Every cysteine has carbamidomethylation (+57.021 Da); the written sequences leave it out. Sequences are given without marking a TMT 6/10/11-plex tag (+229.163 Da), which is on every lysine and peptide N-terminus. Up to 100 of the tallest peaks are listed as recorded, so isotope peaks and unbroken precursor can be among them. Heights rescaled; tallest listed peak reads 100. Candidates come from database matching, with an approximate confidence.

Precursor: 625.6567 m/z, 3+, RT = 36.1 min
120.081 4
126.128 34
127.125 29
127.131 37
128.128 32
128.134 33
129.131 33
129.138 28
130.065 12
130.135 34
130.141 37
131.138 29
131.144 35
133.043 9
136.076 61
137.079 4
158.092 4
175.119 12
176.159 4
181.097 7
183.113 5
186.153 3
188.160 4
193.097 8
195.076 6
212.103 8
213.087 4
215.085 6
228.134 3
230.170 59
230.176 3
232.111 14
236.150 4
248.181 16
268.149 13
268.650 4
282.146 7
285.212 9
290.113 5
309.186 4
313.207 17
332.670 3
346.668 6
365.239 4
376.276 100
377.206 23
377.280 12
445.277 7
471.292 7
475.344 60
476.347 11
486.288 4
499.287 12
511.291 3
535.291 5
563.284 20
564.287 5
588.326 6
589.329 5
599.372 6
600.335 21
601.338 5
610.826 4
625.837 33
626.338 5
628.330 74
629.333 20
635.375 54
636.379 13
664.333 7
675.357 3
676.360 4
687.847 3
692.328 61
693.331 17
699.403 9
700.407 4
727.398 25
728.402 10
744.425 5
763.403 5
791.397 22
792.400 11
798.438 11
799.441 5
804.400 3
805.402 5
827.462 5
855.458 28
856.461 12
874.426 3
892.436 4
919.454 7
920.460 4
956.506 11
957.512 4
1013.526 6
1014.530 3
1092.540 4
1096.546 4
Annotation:
  376.276 y1
  628.330 b3-CH4SO
  136.076 immonium Y
  692.328 b3
  475.344 y2
  230.170 intact tag
  635.375 y3
  130.141 tag reporter
  127.131 tag reporter
  131.144 tag reporter
  130.135 tag reporter
  126.128 tag reporter
  128.134 tag reporter
  129.131 tag reporter
  128.128 tag reporter
  131.138 tag reporter
  127.125 tag reporter
  129.138 tag reporter
  855.458 y5
  727.398 b4-CH4SO
  377.206 b1
  791.397 b4
  563.284 b2
  629.333 b3-CH4SO M+1
  693.331 b3 M+1
  636.379 y3 M+1
  856.461 y5 M+1
  377.280 y1 M+1
  499.287 b2-CH4SO
  476.347 y2 M+1
  956.506 y6
  798.438 y4
  792.400 b4 M+1
  728.402 b4-CH4SO M+1
  133.043 immonium C(cam)
  664.333 a3
  919.454 b5
  1013.526 b7-CH4SO
  564.287 b2 M+1
  799.441 y4 M+1
  535.291 a2
  763.403 a4
  137.079 immonium Y M+1
  957.512 y6 M+1
  920.460 b5 M+1
  228.134 internal VQ
  1014.530 b7-CH4SO M+1
Candidate peptides:
- M[+15.9949]WEVQTGYCVK - 0.99
Mods: oxidation on M1
Calculated mass: 1873.9472 Da
Share of listed intensity explained: 76%
Protein: Platelet-activating factor acetylhydrolase IB subunit alpha (Pafah1b1, P63004)
Position in protein: 218-228
Organism: Rattus norvegicus
Order taken from the database: none

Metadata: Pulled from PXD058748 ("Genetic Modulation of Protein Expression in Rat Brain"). Sample species: Rattus norvegicus. Conditions of this sample: material: whole brain. Digestion was done with trypsin. Measured on Orbitrap Fusion (HCD).